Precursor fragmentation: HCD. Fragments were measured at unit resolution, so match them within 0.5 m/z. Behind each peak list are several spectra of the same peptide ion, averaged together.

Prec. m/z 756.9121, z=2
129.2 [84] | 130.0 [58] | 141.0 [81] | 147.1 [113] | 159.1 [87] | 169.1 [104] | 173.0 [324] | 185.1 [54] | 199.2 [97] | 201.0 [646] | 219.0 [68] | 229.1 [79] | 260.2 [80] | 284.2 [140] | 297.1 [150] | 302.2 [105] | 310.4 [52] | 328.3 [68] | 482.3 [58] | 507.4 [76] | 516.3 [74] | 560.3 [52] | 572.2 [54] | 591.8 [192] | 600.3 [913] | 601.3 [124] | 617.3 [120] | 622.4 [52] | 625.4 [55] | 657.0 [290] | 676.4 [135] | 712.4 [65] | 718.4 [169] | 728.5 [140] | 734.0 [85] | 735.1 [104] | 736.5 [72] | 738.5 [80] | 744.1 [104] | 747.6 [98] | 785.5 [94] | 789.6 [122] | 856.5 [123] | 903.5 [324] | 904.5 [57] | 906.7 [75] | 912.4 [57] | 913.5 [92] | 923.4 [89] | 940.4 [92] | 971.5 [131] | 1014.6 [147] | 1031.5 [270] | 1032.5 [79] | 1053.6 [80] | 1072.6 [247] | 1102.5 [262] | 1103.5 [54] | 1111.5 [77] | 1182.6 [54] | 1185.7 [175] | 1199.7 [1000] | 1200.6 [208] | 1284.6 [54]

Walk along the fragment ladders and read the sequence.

For the precursor at m/z 756.9121 in charge state 2+, the neutral mass is 1511.810 Da.

y ions read from the C-terminal end; the starting point is water plus a proton (19.018):
y1 147.1: +128.1 = K/Q
y2 260.2: +113.1 = L/I
y4 560.3: +300.1 = a gap (could be H + Y, or N + W, in either order)
y5 617.3: +57.0 = G
y6 718.4: +101.1 = T
y7 789.6: +71.2 = A
y8 903.5: +113.9 = N
y9 1031.5: +128.0 = K/Q
y10 1102.5: +71.0 = A
y11 1199.7: +97.2 = P
Going from the last y ion to the whole peptide (MH+): 313.1 = residues left unassigned

b ions, from the N-terminus, starting at a proton (1.007):
b2 201.0: +200.0 = a gap (could be A + E, or C + P, or L/I + S, or T + V, in either order)
b ion 482.3: +281.3 = residues left unassigned

The complement of y 1199.7 lies 113.1 from b 201.0: L/I

Putting the steps together: [gap 200.0]LPA(K/Q)NATG[gap 300.1]L(K/Q). This is not a full sequence. Read L as L or I.

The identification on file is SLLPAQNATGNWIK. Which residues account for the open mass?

SL accounts for the 200.0 gap (calc. 200.116).
NW accounts for the 300.1 gap (calc. 300.122).
The peptide's calculated mass is 1511.810 Da.

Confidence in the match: 0.99
Fragment annotation:
  129.2 y1-H2O
  147.1 y1
  159.1 immonium W
  173.0 a2
  201.0 b2
  260.2 y2
  482.3 b5
  507.4 y9-H2O^2
  516.3 y9^2
  560.3 y4
  600.3 y11^2
  617.3 y5
  657.0 y12^2
  718.4 y6
  789.6 y7
  903.5 y8
  904.5 y8 13C
  1014.6 y9-NH3
  1031.5 y9
  1032.5 y9 13C
  1102.5 y10
  1103.5 y10 13C
  1182.6 y11-NH3
  1199.7 y11
  1200.6 y11 13C